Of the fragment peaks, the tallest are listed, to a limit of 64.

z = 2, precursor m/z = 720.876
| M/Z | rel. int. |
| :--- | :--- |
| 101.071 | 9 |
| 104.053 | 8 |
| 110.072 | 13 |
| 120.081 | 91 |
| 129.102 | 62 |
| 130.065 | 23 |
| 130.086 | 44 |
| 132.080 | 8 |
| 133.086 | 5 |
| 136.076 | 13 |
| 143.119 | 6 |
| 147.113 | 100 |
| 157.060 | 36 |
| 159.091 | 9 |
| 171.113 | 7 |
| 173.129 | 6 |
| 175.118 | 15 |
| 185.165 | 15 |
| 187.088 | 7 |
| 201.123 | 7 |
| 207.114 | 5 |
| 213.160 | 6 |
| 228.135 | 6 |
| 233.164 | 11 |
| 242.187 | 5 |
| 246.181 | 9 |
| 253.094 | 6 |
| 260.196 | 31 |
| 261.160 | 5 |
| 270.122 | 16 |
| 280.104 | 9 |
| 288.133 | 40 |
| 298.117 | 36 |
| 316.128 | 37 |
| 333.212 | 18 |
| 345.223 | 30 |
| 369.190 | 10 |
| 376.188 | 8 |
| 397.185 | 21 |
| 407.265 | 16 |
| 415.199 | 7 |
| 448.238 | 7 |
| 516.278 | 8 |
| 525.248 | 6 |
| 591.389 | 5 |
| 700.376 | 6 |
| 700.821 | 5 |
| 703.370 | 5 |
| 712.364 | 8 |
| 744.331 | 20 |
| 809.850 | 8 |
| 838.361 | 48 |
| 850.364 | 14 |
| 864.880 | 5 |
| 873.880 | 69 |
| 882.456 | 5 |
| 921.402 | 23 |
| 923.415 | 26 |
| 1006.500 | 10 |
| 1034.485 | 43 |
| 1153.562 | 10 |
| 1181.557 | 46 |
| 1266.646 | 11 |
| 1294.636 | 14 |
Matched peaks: 147.113 -> y1 +K | 260.196 -> y2 +I | 407.265 -> y3 +F | 591.389 -> y5 +AI | 850.364 -> b7 | 921.402 -> b8 +A | 1034.485 -> b9 +I | 1181.557 -> b10 +F | 1294.636 -> b11 +I | 129.102 -> y1-H2O | 130.086 -> y1-NH3 | 242.187 -> y2-H2O | 1153.562 -> a10 | 1266.646 -> a11 | 712.364 -> p-NH3++ | 120.081 -> F immonium | 136.076 -> Y immonium
Matches:
#1 NSYVRDDAIFIK, probable
Bonds covered: 5 of 11; Order not shown by the fragments: N1-D7

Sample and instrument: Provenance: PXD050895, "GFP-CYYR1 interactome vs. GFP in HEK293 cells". The origin of the sample is Homo sapiens. Sample details: strain: HEK293; material: cell lysate; extract: GFP-Trap affinity pull-down. The digestion used trypsin. How were the spectra acquired? On Q Exactive HF-X, using HCD.